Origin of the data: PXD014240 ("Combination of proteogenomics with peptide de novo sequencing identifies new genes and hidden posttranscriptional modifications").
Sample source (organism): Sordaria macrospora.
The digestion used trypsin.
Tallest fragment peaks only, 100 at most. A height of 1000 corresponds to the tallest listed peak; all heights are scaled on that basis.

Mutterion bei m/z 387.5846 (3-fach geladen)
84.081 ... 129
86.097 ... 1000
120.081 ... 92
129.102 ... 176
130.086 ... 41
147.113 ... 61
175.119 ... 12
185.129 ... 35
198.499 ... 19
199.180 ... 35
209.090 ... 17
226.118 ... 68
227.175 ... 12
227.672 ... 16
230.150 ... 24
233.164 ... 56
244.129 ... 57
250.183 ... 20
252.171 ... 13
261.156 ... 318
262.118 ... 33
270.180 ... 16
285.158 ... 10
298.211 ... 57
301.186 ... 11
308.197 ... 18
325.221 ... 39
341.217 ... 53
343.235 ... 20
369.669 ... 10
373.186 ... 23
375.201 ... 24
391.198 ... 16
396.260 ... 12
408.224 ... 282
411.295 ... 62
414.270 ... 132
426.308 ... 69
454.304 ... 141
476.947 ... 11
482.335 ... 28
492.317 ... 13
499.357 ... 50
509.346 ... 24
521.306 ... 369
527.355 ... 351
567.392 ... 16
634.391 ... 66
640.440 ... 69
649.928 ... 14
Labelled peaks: 147.113 -> y1 +K, 261.156 -> y2 +N, 408.224 -> y3 +F, 521.306 -> y4 +L, 634.391 -> y5 +I, 230.150 -> b2 +TK, 343.235 -> b3 +L, 414.270 -> b4 +A, 527.355 -> b5 +L, 640.440 -> b6 +I, 129.102 -> y1-H2O, 130.086 -> y1-NH3, 244.129 -> y2-NH3, 391.198 -> y3-NH3, 325.221 -> b3-H2O, 396.260 -> b4-H2O, 509.346 -> b5-H2O, 499.357 -> a5, 185.129 -> LA internal, 199.180 -> LI-CO internal, 227.175 -> LI internal, 262.118 -> FN internal, 298.211 -> LAL internal, 375.201 -> LFN internal, 411.295 -> LALI internal, 426.308 -> KLAL internal, 84.081 -> imm(K-NH3), 86.097 -> imm(L/I), 120.081 -> imm(F)
Interpretation: TKLALILFNK
Confidence: 0.99
Alternative assignments: none
Intensity explained: 86%
From protein: Uncharacterized protein (SMACR_03183, A0A8S8ZYU0)
Taxon: Sordaria macrospora
Neutral mass: 1159.732 Da
Residues whose order the peaks leave open: T1-K2